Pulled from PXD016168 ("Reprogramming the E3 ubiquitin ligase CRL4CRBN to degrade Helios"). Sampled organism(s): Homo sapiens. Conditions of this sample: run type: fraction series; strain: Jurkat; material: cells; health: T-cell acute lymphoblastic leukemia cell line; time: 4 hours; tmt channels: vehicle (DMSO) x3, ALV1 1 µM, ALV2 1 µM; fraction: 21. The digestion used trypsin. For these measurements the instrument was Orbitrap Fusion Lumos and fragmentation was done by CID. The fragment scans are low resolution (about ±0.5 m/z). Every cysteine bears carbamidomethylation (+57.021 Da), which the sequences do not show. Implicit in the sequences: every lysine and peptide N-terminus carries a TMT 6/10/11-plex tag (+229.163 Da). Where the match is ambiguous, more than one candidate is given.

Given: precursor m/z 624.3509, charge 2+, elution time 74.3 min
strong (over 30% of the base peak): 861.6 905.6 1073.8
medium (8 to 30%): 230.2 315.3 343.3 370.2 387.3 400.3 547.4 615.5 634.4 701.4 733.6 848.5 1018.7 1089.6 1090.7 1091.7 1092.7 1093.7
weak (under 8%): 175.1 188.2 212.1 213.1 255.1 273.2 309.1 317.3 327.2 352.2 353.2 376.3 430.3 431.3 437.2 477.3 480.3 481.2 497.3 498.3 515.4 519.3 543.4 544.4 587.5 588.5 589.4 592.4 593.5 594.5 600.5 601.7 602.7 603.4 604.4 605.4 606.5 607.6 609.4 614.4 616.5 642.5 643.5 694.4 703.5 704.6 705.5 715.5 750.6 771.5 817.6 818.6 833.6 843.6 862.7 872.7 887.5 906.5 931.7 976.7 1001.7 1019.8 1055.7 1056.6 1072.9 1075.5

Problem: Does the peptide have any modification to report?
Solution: Negative.

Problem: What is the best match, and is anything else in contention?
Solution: IGFSVQPDR
Assignment confidence: high, 99%
Next best: none

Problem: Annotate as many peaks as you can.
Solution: 273.2 [y(2)-NH3], 315.3 [a(1)], 343.3 [b(1)], 370.2 [y(3)-NH3], 387.3 [y(3)], 400.3 [b(2)], 498.3 [y(4)-NH3], 515.4 [y(4)], 519.3 [a(3)], 547.4 [b(3)], 606.5 [a(4)], 614.4 [y(5)], 615.5 [p-H2O++], 634.4 [b(4)], 701.4 [y(6)], 705.5 [a(5)], 715.5 [b(5)-H2O], 733.6 [b(5)], 833.6 [a(6)], 843.6 [b(6)-H2O], 848.5 [y(7)], 861.6 [b(6)], 862.7 [b(6) M+1], 905.6 [y(8)], 906.5 [y(8) M+1], 1073.8 [b(8)]